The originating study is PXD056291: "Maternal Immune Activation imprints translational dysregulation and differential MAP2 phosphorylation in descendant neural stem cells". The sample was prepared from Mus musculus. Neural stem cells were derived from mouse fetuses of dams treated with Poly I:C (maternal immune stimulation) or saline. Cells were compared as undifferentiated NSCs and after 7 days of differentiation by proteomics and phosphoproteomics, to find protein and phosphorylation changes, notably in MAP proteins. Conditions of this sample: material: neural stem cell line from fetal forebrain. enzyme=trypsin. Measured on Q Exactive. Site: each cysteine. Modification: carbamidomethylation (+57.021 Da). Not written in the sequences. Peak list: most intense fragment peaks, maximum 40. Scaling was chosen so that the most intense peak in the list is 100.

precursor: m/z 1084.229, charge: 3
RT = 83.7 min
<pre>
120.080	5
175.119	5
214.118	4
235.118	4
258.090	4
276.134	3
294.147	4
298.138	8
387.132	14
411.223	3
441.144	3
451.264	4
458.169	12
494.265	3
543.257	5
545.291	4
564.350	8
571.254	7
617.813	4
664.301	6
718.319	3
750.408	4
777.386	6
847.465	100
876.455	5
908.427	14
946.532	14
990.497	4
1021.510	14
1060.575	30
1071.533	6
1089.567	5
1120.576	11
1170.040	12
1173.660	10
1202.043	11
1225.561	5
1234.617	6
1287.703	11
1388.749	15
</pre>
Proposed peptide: IMPHTEAQIVNVETGELTNLNVPGELYIR
Posterior probability: 99%
Modified residues: none
Intensity explained: 67%
Neutral mass: 3249.665 Da
Interpreted peaks: 175.119 = y1, 214.118 = int VN, 235.118 = int PH, 451.264 = y3, 564.350 = y4, 617.813 = b11^2, 664.301 = int PHTEAQ, 750.408 = y6, 847.465 = y7, 908.427 = b8, 946.532 = y8, 1021.510 = b9, 1060.575 = y9, 1120.576 = b10, 1173.660 = y10, 1234.617 = b11, 1287.703 = y11, 1388.749 = y12